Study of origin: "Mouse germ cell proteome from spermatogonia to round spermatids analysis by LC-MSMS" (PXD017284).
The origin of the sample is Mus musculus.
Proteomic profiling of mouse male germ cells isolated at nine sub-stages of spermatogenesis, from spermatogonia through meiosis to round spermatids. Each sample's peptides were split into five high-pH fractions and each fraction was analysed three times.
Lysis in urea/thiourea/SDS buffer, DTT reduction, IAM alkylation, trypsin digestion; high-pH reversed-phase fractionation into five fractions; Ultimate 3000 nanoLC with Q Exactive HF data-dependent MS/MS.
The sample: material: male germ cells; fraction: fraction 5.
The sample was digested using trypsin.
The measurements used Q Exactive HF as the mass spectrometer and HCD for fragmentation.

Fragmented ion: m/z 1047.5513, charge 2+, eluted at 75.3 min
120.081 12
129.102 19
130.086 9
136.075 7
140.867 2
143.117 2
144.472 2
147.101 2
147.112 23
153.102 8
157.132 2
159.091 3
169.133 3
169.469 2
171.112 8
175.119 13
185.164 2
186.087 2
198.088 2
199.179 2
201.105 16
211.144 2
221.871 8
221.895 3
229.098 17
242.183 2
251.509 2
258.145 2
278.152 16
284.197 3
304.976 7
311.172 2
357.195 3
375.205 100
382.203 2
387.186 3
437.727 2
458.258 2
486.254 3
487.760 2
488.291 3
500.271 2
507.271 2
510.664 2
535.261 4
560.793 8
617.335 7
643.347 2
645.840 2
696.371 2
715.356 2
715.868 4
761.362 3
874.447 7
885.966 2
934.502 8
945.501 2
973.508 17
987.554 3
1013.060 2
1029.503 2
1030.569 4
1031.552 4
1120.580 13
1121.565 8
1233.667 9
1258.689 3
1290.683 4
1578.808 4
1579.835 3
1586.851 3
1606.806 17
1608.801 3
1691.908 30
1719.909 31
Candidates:
* RSQYPEIVFLGTGSAIPMK | firm, 99%
Modifications: none
Calculated monoisotopic mass: 2093.0979 Da
Mass error: -4.7 ppm
Matched intensity: 66%
Cleavages seen: 12 of 18
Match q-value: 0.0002
Protein: Zinc phosphodiesterase ELAC protein 2 (Elac2, Q80Y81)
Labelled peaks:
y1 147.112
y2 278.152
y3 375.205
y4 488.291
b4 535.261
b6 761.362
b7 874.447
b8 973.508
b9 1120.580
b9²⁺ 560.793
b10 1233.667
b10²⁺ 617.335
b11 1290.683
b11²⁺ 645.840
b12²⁺ 696.371
b15 1606.806
b16 1719.909
y1-H2O 129.102
y1-NH3 130.086
y3-H2O 357.195
b13-H2O²⁺ 715.868
a4 507.271
a16 1691.908
internal LG-CO 143.117
internal LG 171.112
internal IP 211.144
imm. F 120.081
imm. Y 136.075